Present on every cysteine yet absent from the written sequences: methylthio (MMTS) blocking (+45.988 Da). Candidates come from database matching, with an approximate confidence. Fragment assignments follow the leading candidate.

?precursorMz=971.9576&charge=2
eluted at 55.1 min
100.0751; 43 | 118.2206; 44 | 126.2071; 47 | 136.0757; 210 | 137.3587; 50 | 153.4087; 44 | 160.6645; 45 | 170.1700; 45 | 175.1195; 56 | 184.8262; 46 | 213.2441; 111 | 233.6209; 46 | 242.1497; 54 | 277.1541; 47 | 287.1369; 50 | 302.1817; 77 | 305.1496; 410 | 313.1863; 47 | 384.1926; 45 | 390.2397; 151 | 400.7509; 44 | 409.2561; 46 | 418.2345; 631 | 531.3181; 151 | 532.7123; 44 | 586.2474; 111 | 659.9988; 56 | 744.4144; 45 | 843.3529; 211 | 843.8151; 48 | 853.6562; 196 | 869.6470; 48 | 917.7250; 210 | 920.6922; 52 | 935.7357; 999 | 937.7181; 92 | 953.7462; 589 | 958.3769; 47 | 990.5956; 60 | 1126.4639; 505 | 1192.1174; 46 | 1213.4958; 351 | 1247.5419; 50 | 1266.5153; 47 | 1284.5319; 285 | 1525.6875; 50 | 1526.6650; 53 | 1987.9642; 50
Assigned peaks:
- y1 +R, 175.12
- y4 +YVC, 586.25
- y7 +AGE, 843.35
- y8 +D, 958.38
- y10 +PA, 1126.46
- y11 +S, 1213.50
- y12 +A, 1284.53
- y14 +LQ, 1525.69
- b2 +(fo)-LY, 305.15
- b3 +I, 418.23
- b4 +L, 531.32
- y12-H2O, 1266.52
- b2-H2O, 287.14
- a2, 277.15
- a3, 390.24
- internal LQ, 242.15
- internal LQA, 313.19
- imm. Y, 136.08
Candidates:
1. (fo)-LYILQASPADAGEYVCR (confidence 85%)
PTMs: formylation on the N-terminus | Formula: C85H131N21O27S2 | Matched intensity: 50% | Cleavages seen: 10 of 16 | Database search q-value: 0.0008 | Protein match: Basement membrane-specific heparan sulfate proteoglycan core protein (Hspg2, E9PZ16) | Location: 2296-2312 | Neutral mass: 1941.901 Da

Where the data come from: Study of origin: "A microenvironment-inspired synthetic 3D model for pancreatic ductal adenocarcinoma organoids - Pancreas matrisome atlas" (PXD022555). The sample was taken from Mus musculus. The sample: strain: C57BL/6; material: pancreas; health: normal; extract: extracellular matrix proteins. The sample was digested using trypsin. Instrument: Q Exactive HF-X.